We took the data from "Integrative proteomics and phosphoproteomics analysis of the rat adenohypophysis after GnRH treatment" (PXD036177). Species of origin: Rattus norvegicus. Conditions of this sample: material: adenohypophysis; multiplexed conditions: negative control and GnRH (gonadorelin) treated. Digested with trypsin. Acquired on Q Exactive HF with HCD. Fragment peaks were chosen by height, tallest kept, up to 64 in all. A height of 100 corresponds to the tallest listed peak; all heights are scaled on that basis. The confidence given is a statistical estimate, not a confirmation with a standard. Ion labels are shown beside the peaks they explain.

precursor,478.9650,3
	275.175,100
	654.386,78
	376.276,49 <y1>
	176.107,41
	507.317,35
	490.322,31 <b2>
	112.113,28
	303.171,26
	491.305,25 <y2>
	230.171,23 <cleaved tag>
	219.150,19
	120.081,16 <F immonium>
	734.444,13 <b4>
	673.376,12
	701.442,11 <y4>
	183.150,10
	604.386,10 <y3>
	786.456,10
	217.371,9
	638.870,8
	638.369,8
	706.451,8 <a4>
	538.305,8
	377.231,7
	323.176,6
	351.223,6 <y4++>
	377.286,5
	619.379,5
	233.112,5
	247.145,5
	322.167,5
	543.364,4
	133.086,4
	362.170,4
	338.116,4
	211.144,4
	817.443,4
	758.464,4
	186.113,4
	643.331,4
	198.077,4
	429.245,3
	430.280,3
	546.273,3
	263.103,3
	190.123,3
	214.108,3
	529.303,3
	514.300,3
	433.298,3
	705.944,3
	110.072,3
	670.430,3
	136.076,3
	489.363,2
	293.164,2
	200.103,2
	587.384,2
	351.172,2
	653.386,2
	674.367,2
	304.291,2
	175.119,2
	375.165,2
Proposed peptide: (+229.16)-FLPFPIDK(+229.16)
Est. probability: 0.99
Also possible: none in contention
Share of listed intensity explained: 27%
Backbone bonds with an ion: 5 of 7
Observed mass: 1433.873 Da
Residues the ladder does not order: F1-L2, P3-F4